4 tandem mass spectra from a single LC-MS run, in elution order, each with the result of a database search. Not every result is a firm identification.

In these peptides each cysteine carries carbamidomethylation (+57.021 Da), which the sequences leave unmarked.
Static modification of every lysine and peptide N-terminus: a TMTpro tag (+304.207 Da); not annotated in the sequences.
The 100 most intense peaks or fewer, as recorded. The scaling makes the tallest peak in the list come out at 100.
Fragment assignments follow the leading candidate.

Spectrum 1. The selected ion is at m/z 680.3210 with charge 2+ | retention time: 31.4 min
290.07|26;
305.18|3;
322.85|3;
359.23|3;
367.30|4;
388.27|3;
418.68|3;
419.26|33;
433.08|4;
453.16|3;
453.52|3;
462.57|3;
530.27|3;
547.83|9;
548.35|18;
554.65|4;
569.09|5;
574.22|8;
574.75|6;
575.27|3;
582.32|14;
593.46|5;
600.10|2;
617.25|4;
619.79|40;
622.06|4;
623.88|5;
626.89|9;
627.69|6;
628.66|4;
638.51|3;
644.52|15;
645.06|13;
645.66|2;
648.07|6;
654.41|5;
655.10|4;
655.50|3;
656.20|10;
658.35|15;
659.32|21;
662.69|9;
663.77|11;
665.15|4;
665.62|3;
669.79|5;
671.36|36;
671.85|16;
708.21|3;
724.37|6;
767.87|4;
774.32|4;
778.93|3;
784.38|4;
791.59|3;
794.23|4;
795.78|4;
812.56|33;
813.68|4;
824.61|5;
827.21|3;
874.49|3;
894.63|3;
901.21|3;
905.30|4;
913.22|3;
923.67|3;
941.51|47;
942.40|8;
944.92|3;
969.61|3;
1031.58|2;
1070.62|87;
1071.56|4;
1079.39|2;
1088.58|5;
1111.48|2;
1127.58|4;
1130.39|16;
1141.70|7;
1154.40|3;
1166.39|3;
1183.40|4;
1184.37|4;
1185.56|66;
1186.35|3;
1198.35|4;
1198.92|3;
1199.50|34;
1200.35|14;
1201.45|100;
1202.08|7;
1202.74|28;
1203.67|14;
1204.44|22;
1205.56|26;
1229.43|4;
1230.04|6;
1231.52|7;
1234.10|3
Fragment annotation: 290.07 [y2] | 548.35 [y4] | 582.32 [b2] | 812.56 [b4] | 1070.62 [b6] | 1185.56 [b7] | 530.27 [y4-H2O] | 659.32 [y5-H2O] | 419.26 [y3 or b1] | 941.51 [y7 or b5] | 671.36 [p-H2O 2+] | 813.68 [b4 M+1] | 1071.56 [b6 M+1]
Peptide: NYTEEEDR
Confidence: possible
Also possible: none found
Measured neutral mass: 1358.627 Da

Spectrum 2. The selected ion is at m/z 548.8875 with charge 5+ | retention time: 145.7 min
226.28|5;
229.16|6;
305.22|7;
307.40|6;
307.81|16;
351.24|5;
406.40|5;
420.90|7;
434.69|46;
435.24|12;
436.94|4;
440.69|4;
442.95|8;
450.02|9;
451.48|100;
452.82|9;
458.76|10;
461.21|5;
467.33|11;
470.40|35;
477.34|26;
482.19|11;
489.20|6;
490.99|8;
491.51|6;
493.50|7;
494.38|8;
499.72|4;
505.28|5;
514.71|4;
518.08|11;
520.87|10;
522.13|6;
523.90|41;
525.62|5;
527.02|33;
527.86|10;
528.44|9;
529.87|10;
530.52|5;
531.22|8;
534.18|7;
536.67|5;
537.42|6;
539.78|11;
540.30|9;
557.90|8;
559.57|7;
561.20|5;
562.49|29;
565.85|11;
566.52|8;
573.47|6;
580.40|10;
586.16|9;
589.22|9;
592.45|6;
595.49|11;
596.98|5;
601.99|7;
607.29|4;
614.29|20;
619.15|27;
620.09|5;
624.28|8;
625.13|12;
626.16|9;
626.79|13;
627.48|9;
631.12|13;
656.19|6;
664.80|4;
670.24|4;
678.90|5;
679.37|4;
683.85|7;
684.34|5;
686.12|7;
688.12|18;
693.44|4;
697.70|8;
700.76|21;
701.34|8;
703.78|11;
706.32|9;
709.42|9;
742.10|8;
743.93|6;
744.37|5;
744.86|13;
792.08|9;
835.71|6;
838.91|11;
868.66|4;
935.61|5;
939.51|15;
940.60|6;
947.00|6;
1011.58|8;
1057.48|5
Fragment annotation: 451.48 [y1] | 614.29 [y2] | 307.81 [y2 2+] | 701.34 [y3] | 523.90 [y6 2+] | 580.40 [y7 2+] | 631.12 [y8 2+] | 744.86 [y10 2+] | 406.40 [b1] | 477.34 [b2] | 624.28 [b3] | 434.69 [b5 2+] | 939.51 [b6] | 470.40 [b6 2+] | 527.02 [b7 2+] | 626.79 [b9 2+] | 940.60 [b6 M+1]
Peptide: TAFDEAIAELDTLSEESYK
Confidence: confident
Also possible: none found
Formula: C109[13C]14H192N22[15N]4O43 | Mass error: +0.9 ppm | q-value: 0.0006 | Source protein: 14-3-3 protein zeta/delta (Ywhaz, P63101) | Species: Mus musculus | Measured neutral mass: 2739.401 Da

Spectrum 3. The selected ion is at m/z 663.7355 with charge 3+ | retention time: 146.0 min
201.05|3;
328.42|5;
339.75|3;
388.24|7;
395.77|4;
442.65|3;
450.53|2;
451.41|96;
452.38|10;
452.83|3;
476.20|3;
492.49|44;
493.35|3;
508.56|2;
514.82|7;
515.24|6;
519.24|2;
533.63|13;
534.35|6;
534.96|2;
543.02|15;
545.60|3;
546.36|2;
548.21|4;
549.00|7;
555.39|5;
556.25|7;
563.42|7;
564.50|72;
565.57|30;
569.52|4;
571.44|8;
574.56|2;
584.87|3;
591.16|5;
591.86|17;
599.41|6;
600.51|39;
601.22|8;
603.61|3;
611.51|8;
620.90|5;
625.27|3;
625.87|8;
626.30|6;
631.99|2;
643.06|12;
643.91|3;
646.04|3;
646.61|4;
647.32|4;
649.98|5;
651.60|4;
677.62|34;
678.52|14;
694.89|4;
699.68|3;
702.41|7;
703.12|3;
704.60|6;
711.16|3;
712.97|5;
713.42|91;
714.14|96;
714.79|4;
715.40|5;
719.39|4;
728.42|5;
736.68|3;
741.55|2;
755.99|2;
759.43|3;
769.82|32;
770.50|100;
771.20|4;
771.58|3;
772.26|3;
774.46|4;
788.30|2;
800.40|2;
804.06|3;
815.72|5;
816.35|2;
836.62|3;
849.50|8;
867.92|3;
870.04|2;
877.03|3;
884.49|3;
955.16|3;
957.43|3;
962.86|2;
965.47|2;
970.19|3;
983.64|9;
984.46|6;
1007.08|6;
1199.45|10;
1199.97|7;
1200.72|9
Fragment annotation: 451.41 [y1] | 564.50 [y2] | 677.62 [y3] | 769.82 [y11 2+] | 884.49 [b5] | 983.64 [b6] | 492.49 [b6 2+] | 543.02 [b7 2+] | 600.51 [b8 2+] | 713.42 [b10 2+] | 565.57 [y2 M+1] | 678.52 [y3 M+1] | 984.46 [b6 M+1]
Peptide: FVFDAVTDIIIK
Confidence: confident
Also possible: none found
Formula: C83[13C]14H155N15[15N]4O24 | Mass error: +0.2 ppm | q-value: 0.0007 | Measured neutral mass: 1988.185 Da

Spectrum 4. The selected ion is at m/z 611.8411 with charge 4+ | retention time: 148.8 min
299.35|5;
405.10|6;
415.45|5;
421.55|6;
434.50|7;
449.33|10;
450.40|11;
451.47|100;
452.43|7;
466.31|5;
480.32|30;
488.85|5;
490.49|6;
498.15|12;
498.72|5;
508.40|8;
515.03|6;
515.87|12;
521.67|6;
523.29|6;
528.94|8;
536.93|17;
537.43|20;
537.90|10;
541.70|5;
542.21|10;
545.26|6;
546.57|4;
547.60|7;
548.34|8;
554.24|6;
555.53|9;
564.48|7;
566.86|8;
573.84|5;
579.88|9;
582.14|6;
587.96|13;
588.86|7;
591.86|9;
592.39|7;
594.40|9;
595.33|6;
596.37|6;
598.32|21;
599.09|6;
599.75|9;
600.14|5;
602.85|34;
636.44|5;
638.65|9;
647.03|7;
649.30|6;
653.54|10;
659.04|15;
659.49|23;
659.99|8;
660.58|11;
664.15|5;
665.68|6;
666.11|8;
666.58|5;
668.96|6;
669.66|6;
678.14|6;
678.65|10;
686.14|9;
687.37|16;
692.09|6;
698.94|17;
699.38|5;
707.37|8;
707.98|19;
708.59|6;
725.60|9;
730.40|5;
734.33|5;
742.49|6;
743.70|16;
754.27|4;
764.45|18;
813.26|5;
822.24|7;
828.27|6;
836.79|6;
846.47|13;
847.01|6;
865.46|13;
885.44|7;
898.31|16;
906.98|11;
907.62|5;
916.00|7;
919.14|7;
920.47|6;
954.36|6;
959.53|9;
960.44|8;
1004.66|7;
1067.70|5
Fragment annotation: 451.47 [y1] | 515.87 [y6 2+] | 687.37 [y9 2+] | 743.70 [y10 2+] | 846.47 [b5] | 959.53 [b6] | 480.32 [b6 2+] | 707.98 [b10 2+] | 764.45 [b11 2+] | 865.46 [b13 2+] | 452.43 [y1 M+1]
Peptide: EPAEDILQTLLDSTYK
Confidence: probable
Also possible: none found
Formula: C97[13C]14H180N20[15N]4O36 | Mass error: +0.4 ppm | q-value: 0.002 | Source protein: Lanosterol 14-alpha demethylase (Cyp51a1, Q8K0C4) | Species: Mus musculus | Measured neutral mass: 2443.335 Da

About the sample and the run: Organism(s): Mus musculus. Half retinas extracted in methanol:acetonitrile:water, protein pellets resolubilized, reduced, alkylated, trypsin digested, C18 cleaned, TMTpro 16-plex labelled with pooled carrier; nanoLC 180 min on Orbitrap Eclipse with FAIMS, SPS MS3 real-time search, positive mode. The sample: material: retina; mixed conditions: nine mouse strains at 4, 12 and 18 months, both sexes, plus pooled carrier channel. The proteins were cleaved with trypsin. Mass spectrometer: Orbitrap Eclipse. Fragmentation method: CID. MS2 resolution: low (0.5 m/z tolerance).